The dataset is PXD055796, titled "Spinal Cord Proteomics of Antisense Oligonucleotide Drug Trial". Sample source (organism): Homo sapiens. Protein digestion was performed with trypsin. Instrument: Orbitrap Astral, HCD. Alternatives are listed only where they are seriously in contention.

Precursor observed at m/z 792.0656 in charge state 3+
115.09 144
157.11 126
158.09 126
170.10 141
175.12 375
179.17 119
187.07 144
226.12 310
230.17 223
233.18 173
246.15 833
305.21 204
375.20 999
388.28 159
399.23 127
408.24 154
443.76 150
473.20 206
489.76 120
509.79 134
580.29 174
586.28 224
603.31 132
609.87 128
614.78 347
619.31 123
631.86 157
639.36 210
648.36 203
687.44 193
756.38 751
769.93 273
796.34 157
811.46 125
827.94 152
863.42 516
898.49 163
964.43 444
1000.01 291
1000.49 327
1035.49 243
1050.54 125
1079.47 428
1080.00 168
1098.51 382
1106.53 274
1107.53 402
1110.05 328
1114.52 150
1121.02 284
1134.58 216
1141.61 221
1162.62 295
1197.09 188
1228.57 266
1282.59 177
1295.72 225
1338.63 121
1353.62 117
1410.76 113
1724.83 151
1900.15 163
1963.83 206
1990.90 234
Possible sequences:
1) (+304.21)-EDC(+57.02)SPADK(+304.21)PYIDEAR (0.99)
Calculated mass: 2373.1768 Da | Mass error: -0.8 ppm | Cleavages seen: 8 of 14 | Species: Homo sapiens | Measured neutral mass: 2373.175 Da
Peak annotations: 375.20 = y3, 246.15 = y2, 756.38 = b8^2, 863.42 = y7, 964.43 = b6, 1079.47 = b7, 175.12 = y1, 1000.49 = b12^2, 1295.72 = y8, 586.28 = y5-NH3, 639.36 = y8-H2O^2, 473.20 = y4-NH3, 305.21 = cleaved tag, 648.36 = y8^2, 796.34 = b4, 187.07 = internal AD, 603.31 = y5, 157.11 = y1-H2O, 158.09 = y1-NH3, 1410.76 = y9